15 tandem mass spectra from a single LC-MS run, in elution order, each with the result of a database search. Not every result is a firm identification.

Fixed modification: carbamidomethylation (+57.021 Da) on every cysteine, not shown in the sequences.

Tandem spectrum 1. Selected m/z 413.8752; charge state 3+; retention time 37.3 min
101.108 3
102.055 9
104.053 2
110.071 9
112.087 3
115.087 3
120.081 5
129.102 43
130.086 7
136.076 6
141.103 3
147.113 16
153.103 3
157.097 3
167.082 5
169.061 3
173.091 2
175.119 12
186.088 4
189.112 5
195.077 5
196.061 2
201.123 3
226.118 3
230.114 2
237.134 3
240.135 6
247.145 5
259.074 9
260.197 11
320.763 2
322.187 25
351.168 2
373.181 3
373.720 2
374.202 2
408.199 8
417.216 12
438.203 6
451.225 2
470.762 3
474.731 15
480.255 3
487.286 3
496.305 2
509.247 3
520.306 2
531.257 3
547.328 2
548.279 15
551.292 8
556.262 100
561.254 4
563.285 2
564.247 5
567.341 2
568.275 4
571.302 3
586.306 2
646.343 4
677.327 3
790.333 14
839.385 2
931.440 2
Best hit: KYDREPEFR
Estimated probability: 99%
Alternatives: none close
Intensity explained: 48% | Cleavages seen: 8 of 8 | Observed mass: 1238.604 Da
Labelled peaks: 175.119 is y1; 322.187 is y2; 451.225 is y3; 226.118 is y3^2; 548.279 is y4; 677.327 is y5; 417.216 is y6^2; 474.731 is y7^2; 556.262 is y8^2; 531.257 is y4-NH3; 101.108 is a1; 408.199 is parent-NH3^3; 102.055 is immonium E; 112.087 is immonium R-NH3; 120.081 is immonium F; 136.076 is immonium Y

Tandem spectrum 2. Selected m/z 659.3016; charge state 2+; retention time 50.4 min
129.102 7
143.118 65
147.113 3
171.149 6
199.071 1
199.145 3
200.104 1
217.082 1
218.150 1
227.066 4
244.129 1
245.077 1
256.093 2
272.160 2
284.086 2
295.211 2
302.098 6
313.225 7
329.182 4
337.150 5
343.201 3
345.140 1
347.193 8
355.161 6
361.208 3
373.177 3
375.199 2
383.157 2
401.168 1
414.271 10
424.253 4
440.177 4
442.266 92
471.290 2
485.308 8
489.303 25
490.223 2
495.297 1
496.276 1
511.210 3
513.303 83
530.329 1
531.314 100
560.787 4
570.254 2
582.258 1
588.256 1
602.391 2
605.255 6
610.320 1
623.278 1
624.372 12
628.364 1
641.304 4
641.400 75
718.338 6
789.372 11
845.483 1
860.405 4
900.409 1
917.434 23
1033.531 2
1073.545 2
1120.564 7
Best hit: EDGVGAAIDDNNK
Estimated probability: 90%
Alternatives: none close
Intensity explained: 14% | Cleavages seen: 10 of 12 | Observed mass: 1316.589 Da
Labelled peaks: 147.113 is y1; 375.199 is y3; 490.223 is y4; 605.255 is y5; 718.338 is y6; 789.372 is y7; 860.405 is y8; 917.434 is y9; 245.077 is b2; 302.098 is b3; 401.168 is b4; 129.102 is y1-H2O; 244.129 is y2-NH3; 900.409 is y9-NH3; 227.066 is b2-H2O; 284.086 is b3-H2O; 383.157 is b4-H2O; 440.177 is b5-H2O; 511.210 is b6-H2O; 582.258 is b7-H2O; 217.082 is a2
Further peaks fit a co-eluting peptide: VVSGMENVDKIK, 2+, precursor 659.86. Ions: 199.145 is b2; 343.201 is b4; 602.391 is y5; 1033.531 is y9; 1120.564 is y10

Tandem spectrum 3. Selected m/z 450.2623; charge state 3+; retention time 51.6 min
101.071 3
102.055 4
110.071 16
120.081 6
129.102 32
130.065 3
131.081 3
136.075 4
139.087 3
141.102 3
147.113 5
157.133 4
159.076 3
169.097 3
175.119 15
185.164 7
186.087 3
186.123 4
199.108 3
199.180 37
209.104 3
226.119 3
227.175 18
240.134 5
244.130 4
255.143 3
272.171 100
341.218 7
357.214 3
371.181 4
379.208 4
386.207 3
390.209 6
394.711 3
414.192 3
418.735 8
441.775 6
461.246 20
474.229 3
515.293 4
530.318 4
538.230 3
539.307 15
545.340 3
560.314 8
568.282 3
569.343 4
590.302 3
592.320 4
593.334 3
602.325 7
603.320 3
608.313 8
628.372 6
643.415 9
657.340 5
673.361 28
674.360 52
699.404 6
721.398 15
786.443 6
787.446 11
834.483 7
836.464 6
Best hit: AGIHASALLKDPR
Estimated probability: 50%
Alternatives: AGIHASALIKDPR [50%]
Observed mass: 1347.765 Da
Labelled peaks (best match): 175.119 is y1; 272.171 is y2; 515.293 is y4; 628.372 is y5; 379.208 is b4; 608.313 is b7; 721.398 is b8; 834.483 is b9; 539.307 is b11^2; 255.143 is y2-NH3; 590.302 is b7-H2O; 101.071 is a2; 357.214 is int LKD; 110.071 is immonium H

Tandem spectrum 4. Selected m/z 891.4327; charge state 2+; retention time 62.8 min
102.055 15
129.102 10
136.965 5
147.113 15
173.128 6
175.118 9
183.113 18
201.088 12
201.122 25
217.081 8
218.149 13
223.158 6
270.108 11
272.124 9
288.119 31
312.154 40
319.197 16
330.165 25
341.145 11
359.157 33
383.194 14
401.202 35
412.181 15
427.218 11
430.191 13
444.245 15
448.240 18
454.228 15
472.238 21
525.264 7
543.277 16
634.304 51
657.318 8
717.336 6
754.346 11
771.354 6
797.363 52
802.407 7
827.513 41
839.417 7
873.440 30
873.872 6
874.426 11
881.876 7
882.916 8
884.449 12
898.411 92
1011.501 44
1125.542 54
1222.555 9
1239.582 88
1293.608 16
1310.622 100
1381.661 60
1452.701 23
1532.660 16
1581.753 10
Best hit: LSEAAANNLTYGEETAK
Estimated probability: 99%
Alternatives: none close
Intensity explained: 84% | Cleavages seen: 14 of 16 | Observed mass: 1780.851 Da
Labelled peaks: 147.113 is y1; 218.149 is y2; 319.197 is y3; 448.240 is y4; 634.304 is y6; 797.363 is y7; 898.411 is y8; 1011.501 is y9; 1125.542 is y10; 1239.582 is y11; 1310.622 is y12; 1381.661 is y13; 1452.701 is y14; 1581.753 is y15; 201.122 is b2; 330.165 is b3; 401.202 is b4; 472.238 is b5; 543.277 is b6; 657.318 is b7; 771.354 is b8; 884.449 is b9; 129.102 is y1-H2O; 1222.555 is y11-NH3; 1293.608 is y12-NH3; 183.113 is b2-H2O; 312.154 is b3-H2O; 383.194 is b4-H2O; 454.228 is b5-H2O; 525.264 is b6-H2O; 754.346 is b8-NH3; 173.128 is a2; 444.245 is a5; 882.916 is parent-NH3^2; 201.088 is int EA; 217.081 is int SE; 270.108 is int SEA-H2O; 272.124 is int EAA; 288.119 is int SEA; 359.157 is int SEAA; 102.055 is immonium E

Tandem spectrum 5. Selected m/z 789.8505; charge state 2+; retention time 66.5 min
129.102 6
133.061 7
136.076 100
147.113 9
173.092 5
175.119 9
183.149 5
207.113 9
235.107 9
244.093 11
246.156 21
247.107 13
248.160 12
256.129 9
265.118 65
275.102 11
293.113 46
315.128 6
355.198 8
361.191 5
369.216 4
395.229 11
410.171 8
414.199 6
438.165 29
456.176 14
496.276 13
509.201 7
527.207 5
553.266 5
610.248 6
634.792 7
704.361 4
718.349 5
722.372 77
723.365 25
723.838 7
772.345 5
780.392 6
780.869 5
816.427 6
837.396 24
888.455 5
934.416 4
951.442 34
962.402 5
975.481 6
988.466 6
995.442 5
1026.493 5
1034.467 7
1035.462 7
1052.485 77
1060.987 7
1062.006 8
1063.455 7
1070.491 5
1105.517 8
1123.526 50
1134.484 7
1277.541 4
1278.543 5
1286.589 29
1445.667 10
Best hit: EYYATNDPETFTK
Estimated probability: 99%
Alternatives: none close
Intensity explained: 72% | Cleavages seen: 10 of 12 | Observed mass: 1577.686 Da
Labelled peaks: 147.113 is y1; 248.160 is y2; 395.229 is y3; 496.276 is y4; 722.372 is y6; 837.396 is y7; 951.442 is y8; 1052.485 is y9; 1123.526 is y10; 1286.589 is y11; 293.113 is b2; 456.176 is b3; 129.102 is y1-H2O; 704.361 is y6-H2O; 934.416 is y8-NH3; 1035.462 is y9-NH3; 1105.517 is y10-H2O; 553.266 is y10-H2O^2; 634.792 is y11-H2O^2; 275.102 is b2-H2O; 438.165 is b3-H2O; 509.201 is b4-H2O; 610.248 is b5-H2O; 265.118 is a2; 173.092 is int AT; 207.113 is int YA-CO; 235.107 is int YA; 136.076 is immonium Y

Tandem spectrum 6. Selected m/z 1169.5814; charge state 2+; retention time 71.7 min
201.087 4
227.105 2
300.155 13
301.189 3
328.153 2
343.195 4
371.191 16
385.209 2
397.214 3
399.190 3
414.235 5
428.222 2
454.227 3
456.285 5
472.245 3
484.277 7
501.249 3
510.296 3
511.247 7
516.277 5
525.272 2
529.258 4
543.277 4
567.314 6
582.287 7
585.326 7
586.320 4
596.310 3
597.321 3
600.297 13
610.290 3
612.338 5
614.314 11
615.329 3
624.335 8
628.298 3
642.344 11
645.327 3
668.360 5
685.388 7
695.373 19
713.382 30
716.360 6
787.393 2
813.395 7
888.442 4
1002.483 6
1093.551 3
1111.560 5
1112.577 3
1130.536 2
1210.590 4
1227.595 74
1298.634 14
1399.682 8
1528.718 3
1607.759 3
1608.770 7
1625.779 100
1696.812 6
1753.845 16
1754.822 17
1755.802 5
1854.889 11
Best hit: AEVALTGAPETAPGANTAAENTGPK
Estimated probability: 99%
Alternatives: none close
Intensity explained: 78% | Cleavages seen: 19 of 24 | Observed mass: 2337.148 Da
Labelled peaks: 301.189 is y3; 516.277 is y5; 645.327 is y6; 716.360 is y7; 787.393 is y8; 888.442 is y9; 1002.483 is y10; 1130.536 is y12; 1227.595 is y13; 1298.634 is y14; 1399.682 is y15; 1528.718 is y16; 1625.779 is y17; 813.395 is y17^2; 1696.812 is y18; 1753.845 is y19; 1854.889 is y20; 201.087 is b2; 300.155 is b3; 371.191 is b4; 484.277 is b5; 585.326 is b6; 642.344 is b7; 713.382 is b8; 1111.560 is b12; 385.209 is y4-NH3; 628.298 is y6-NH3; 1607.759 is y17-H2O; 1608.770 is y17-NH3; 567.314 is b6-H2O; 624.335 is b7-H2O; 695.373 is b8-H2O; 1093.551 is b12-H2O; 343.195 is a4; 456.285 is a5; 685.388 is a8; 227.105 is int PE; 328.153 is int PET; 399.190 is int APET

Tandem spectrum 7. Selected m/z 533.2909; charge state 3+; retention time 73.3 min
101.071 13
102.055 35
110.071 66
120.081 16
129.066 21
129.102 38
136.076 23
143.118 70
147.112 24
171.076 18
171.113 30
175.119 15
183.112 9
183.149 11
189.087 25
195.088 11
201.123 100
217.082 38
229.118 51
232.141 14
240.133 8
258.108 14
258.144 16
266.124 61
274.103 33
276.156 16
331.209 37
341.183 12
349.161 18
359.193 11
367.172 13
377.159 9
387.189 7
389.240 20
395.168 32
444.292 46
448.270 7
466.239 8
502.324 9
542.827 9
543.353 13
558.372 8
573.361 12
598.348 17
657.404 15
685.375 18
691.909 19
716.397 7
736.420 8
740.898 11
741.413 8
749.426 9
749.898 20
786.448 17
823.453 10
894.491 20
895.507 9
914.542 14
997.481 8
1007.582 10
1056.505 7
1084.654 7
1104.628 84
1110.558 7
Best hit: VEAGHPLASYAILEK
Estimated probability: 99%
Alternatives: none close
Intensity explained: 51% | Cleavages seen: 12 of 14 | Observed mass: 1596.851 Da
Labelled peaks: 147.112 is y1; 276.156 is y2; 389.240 is y3; 502.324 is y4; 573.361 is y5; 736.420 is y6; 823.453 is y7; 894.491 is y8; 1007.582 is y9; 1104.628 is y10; 685.375 is y13^2; 749.898 is y14^2; 229.118 is b2; 129.102 is y1-H2O; 258.144 is y2-H2O; 740.898 is y14-H2O^2; 201.123 is a2; 258.108 is int EAG; 266.124 is int AGH; 395.168 is int EAGH; 102.055 is immonium E; 110.071 is immonium H; 136.076 is immonium Y
Further peaks fit a co-eluting peptide: TDGLQGLKENVIVGR, 3+, precursor 533.63. Ions: 175.119 is y1; 217.082 is b2; 232.141 is y2; 274.103 is b3; 331.209 is y3; 387.189 is b4; 444.292 is y4; 657.404 is y6; 786.448 is y7; 914.542 is y8; 1084.654 is y10

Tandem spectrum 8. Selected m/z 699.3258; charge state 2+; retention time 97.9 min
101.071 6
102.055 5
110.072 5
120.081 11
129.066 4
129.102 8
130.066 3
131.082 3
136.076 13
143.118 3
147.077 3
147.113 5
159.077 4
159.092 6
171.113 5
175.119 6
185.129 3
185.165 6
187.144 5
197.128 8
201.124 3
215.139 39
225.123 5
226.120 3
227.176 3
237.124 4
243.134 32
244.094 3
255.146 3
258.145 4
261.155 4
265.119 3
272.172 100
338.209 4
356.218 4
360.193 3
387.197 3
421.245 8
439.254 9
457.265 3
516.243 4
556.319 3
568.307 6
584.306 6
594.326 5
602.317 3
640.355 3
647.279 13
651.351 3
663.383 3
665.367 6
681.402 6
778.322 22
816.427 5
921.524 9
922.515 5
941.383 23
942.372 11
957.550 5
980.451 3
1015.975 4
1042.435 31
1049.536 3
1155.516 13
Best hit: ELLTYMMEDPR
Estimated probability: 98%
Alternatives: none close
Intensity explained: 64% | Cleavages seen: 9 of 10 | Observed mass: 1396.637 Da
Labelled peaks: 175.119 is y1; 272.172 is y2; 387.197 is y3; 516.243 is y4; 647.279 is y5; 778.322 is y6; 941.383 is y7; 1042.435 is y8; 1155.516 is y9; 243.134 is b2; 356.218 is b3; 457.265 is b4; 255.146 is y2-NH3; 225.123 is b2-H2O; 338.209 is b3-H2O; 439.254 is b4-H2O; 602.317 is b5-H2O; 102.055 is a1; 215.139 is a2; 227.176 is int LL; 237.124 is int TY-CO; 265.119 is int TY; 136.076 is immonium Y

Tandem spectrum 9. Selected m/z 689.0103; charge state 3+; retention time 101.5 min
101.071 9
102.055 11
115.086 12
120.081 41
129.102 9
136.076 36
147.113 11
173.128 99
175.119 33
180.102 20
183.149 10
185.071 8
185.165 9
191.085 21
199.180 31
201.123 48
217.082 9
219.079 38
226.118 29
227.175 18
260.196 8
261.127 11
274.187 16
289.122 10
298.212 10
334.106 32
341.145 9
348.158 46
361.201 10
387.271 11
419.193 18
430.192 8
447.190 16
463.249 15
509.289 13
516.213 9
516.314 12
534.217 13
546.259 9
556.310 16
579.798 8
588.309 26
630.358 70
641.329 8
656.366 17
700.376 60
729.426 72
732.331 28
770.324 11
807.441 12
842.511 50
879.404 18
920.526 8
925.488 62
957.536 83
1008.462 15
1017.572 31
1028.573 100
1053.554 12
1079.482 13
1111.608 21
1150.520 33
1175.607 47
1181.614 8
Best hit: TDVNPDQIGAGAPQPLEWR as its M+1 isotope
Estimated probability: 90%
Alternatives: none close
Intensity explained: 15% | Cleavages seen: 9 of 18 | Observed mass: 2064.009 Da (M+1 peak)
Labelled peaks: 175.119 is y1; 361.201 is y2; 700.376 is y5; 925.488 is y7; 463.249 is y7^2; 1053.554 is y9; 1181.614 is y11; 217.082 is b2; 430.192 is b4; 770.324 is b7; 101.071 is immonium Q; 102.055 is immonium E
Further peaks fit a co-eluting peptide: SIM(+15.99)ADLVNEIVR, 2+, precursor 688.37. Ions: 201.123 is b2; 274.187 is y2; 348.158 is b3; 387.271 is y3; 419.193 is b4; 516.314 is y4; 630.358 is y5; 729.426 is y6; 842.511 is y7; 957.536 is y8; 1028.573 is y9; 1175.607 is y10

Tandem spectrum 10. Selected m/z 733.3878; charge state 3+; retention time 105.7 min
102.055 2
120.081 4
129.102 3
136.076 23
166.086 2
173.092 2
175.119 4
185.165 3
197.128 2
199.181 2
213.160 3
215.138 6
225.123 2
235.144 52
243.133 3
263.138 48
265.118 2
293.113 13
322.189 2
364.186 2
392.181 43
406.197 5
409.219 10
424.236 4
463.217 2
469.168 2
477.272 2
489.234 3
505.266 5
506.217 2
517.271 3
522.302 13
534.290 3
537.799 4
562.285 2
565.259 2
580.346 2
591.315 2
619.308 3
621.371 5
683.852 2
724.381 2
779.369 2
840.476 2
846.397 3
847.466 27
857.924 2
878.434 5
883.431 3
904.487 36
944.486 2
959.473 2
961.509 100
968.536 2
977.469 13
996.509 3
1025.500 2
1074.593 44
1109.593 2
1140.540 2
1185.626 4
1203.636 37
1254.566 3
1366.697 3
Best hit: TASAAQPGQAILIPTFNGGNAAK
Estimated probability: 60%
Alternatives: none close
Observed mass: 2197.142 Da
Labelled peaks: 517.271 is y6; 173.092 is b2; 883.431 is b10; 996.509 is b11; 1109.593 is b12; 129.102 is y1-H2O; 1185.626 is y12-NH3; 961.509 is y20-NH3^2; 580.346 is int PGQAIL; 120.081 is immonium F
Further peaks fit a co-eluting peptide: VYELGGPEVLSFR, 2+, precursor 733.39. Ions: 175.119 is y1; 263.138 is b2; 322.189 is y2; 392.181 is b3; 409.219 is y3; 505.266 is b4; 522.302 is y4; 562.285 is b5; 619.308 is b6; 621.371 is y5; 847.466 is y7; 904.487 is y8; 1074.593 is y10; 1203.636 is y11; 1366.697 is y12

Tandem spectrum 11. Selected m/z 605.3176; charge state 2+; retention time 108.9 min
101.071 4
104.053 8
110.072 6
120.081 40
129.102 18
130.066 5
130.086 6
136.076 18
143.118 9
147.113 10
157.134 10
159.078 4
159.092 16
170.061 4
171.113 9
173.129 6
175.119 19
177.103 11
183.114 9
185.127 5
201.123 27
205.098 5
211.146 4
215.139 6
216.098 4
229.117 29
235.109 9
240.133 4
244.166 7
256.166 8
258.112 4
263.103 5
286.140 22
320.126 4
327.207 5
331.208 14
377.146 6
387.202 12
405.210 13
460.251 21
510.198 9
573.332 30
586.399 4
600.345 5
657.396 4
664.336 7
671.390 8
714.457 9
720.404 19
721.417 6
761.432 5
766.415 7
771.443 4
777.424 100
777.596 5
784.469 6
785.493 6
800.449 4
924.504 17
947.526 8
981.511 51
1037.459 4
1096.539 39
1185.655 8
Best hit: LDGFGFIEGVR
Estimated probability: 99%
Alternatives: none close
Intensity explained: 55% | Cleavages seen: 9 of 10 | Observed mass: 1208.621 Da
Labelled peaks: 175.119 is y1; 331.208 is y3; 460.251 is y4; 573.332 is y5; 720.404 is y6; 777.424 is y7; 981.511 is y9; 1096.539 is y10; 229.117 is b2; 286.140 is b3; 201.123 is a2; 177.103 is int GF-CO; 205.098 is int GF; 320.126 is int DGF; 377.146 is int DGFG; 120.081 is immonium F

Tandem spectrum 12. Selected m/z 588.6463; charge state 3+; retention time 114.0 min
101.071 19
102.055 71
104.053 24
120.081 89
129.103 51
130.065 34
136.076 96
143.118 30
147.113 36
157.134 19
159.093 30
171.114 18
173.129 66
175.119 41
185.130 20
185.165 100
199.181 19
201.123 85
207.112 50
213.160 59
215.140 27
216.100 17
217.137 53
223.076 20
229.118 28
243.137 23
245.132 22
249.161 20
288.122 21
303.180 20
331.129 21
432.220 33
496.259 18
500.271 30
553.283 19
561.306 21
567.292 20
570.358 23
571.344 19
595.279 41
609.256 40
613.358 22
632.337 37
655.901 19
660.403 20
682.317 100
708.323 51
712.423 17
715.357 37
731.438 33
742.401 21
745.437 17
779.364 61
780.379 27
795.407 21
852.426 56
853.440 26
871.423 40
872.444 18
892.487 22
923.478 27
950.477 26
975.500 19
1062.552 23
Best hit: LVTDALVEAGLSYEGAR
Estimated probability: 99%
Alternatives: none close
Intensity explained: 33% | Cleavages seen: 11 of 16 | Observed mass: 1762.917 Da
Labelled peaks: 175.119 is y1; 303.180 is y3; 432.220 is y4; 595.279 is y5; 682.317 is y6; 795.407 is y7; 852.426 is y8; 213.160 is b2; 500.271 is b5; 613.358 is b6; 712.423 is b7; 567.292 is y11-H2O^2; 185.165 is a2; 102.055 is immonium E; 136.076 is immonium Y

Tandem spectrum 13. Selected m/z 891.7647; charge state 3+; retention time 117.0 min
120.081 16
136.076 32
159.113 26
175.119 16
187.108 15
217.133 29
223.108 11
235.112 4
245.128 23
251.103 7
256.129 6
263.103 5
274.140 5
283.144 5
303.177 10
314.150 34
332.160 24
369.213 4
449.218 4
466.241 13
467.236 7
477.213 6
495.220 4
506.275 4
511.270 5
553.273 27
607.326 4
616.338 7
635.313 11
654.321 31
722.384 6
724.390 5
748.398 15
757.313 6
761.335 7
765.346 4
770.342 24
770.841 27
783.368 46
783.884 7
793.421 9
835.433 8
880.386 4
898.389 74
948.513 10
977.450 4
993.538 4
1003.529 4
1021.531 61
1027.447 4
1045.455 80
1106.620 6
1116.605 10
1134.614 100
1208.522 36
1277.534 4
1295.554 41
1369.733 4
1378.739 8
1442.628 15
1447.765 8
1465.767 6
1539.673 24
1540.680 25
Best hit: SVSLPHTAVELPFSYFDETSYQR
Estimated probability: 99%
Alternatives: none close
Intensity explained: 92% | Cleavages seen: 17 of 22 | Observed mass: 2672.272 Da
Labelled peaks: 175.119 is y1; 303.177 is y2; 466.241 is y3; 553.273 is y4; 654.321 is y5; 783.368 is y6; 898.389 is y7; 1045.455 is y8; 1208.522 is y9; 1295.554 is y10; 1442.628 is y11; 1539.673 is y12; 770.342 is y12^2; 187.108 is b2; 274.140 is b3; 722.384 is b7; 793.421 is b8; 1021.531 is b10; 511.270 is b10^2; 1134.614 is b11; 616.338 is b12^2; 1378.739 is b13; 1465.767 is b14; 449.218 is y3-NH3; 765.346 is y6-H2O; 880.386 is y7-H2O; 1027.447 is y8-H2O; 1277.534 is y10-H2O; 761.335 is y12-H2O^2; 256.129 is b3-H2O; 369.213 is b4-H2O; 1003.529 is b10-H2O; 1116.605 is b11-H2O; 607.326 is b12-H2O^2; 1447.765 is b14-H2O; 159.113 is a2; 993.538 is a10; 1106.620 is a11; 217.133 is int PF-CO; 223.108 is int SY-CO; 245.128 is int PF; 251.103 is int SY; 263.103 is int FD; 314.150 is int PFS-H2O; 332.160 is int PFS; 495.220 is int PFSY; 506.275 is int PHTAV; 635.313 is int PHTAVE; 120.081 is immonium F; 136.076 is immonium Y; 770.841 is y12^2 13C; 1540.680 is y12 13C

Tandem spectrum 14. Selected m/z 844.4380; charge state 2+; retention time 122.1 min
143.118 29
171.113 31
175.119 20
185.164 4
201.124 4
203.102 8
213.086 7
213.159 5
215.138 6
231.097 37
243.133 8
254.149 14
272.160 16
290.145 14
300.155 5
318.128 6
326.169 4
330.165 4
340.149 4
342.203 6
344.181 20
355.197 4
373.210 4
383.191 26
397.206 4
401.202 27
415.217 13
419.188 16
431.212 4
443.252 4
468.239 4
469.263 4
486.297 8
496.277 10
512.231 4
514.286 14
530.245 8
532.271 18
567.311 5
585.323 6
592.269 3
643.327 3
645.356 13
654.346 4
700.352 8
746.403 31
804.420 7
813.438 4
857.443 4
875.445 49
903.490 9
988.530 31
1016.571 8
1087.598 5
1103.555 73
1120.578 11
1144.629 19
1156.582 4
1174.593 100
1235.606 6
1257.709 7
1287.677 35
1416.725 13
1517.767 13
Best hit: AVTELADLETLLEDR
Estimated probability: 99%
Alternatives: none close
Intensity explained: 84% | Cleavages seen: 13 of 14 | From protein: Peptide chain release factor 1 (prfA, Q1MBB2) | Observed mass: 1686.861 Da
Labelled peaks: 175.119 is y1; 290.145 is y2; 419.188 is y3; 532.271 is y4; 645.356 is y5; 746.403 is y6; 875.445 is y7; 988.530 is y8; 1103.555 is y9; 1174.593 is y10; 1287.677 is y11; 1416.725 is y12; 1517.767 is y13; 171.113 is b2; 272.160 is b3; 401.202 is b4; 514.286 is b5; 585.323 is b6; 700.352 is b7; 813.438 is b8; 857.443 is y7-H2O; 1156.582 is y10-H2O; 254.149 is b3-H2O; 383.191 is b4-H2O; 496.277 is b5-H2O; 567.311 is b6-H2O; 143.118 is a2; 373.210 is a4; 201.124 is int VT; 203.102 is int TE-CO; 213.086 is int TE-H2O; 215.138 is int TL; 231.097 is int TE; 243.133 is int EL; 300.155 is int LAD; 326.169 is int TEL-H2O; 330.165 is int VTE; 344.181 is int TEL; 415.217 is int TELA; 443.252 is int VTEL

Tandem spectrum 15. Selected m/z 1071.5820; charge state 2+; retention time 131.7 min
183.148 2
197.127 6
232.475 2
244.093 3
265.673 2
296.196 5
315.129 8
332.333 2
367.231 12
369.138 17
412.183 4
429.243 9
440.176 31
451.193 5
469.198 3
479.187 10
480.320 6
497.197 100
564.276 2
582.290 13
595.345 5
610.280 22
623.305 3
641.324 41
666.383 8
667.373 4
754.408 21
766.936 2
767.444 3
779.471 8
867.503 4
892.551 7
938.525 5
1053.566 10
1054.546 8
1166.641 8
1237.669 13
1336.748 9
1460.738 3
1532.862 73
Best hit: (-17.03)-QAADAGIPVVAIDAILPDGPQK
Estimated probability: 99%
Alternatives: none close
Intensity explained: 89% | Cleavages seen: 13 of 21 | Observed mass: 2141.149 Da
Labelled peaks: 429.243 is y4; 641.324 is y6; 754.408 is y7; 867.503 is y8; 938.525 is y9; 1053.566 is y10; 1166.641 is y11; 1237.669 is y12; 1336.748 is y13; 1532.862 is y15; 766.936 is y15^2; 369.138 is b4; 440.176 is b5; 497.197 is b6; 610.280 is b7; 623.305 is y6-H2O; 479.187 is b6-H2O; 412.183 is a5; 582.290 is a7; 197.127 is int PV; 244.093 is int DAG; 296.196 is int PVV; 315.129 is int ADAG; 367.231 is int GIPV; 480.320 is int PVVAI; 595.345 is int PVVAID; 767.444 is y15^2 13C

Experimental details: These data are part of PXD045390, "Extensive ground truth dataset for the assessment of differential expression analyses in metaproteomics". A ground-truth metaproteomics dataset built to benchmark statistical methods for differential protein abundance. Six microbes were grown in biological quadruplicate under one or two conditions (temperature, light, medium, or closely related strains) and their peptides were mixed at defined ratios into three background matrices (mouse feces, sterile corn root, gnotobiotic mouse feces), giving 13 mixes of different complexity in quadruplicate; pure cultures were also measured. Peptides were generated by digestion with trypsin. Note that the data were acquired on Orbitrap Exploris 480 with HCD fragmentation.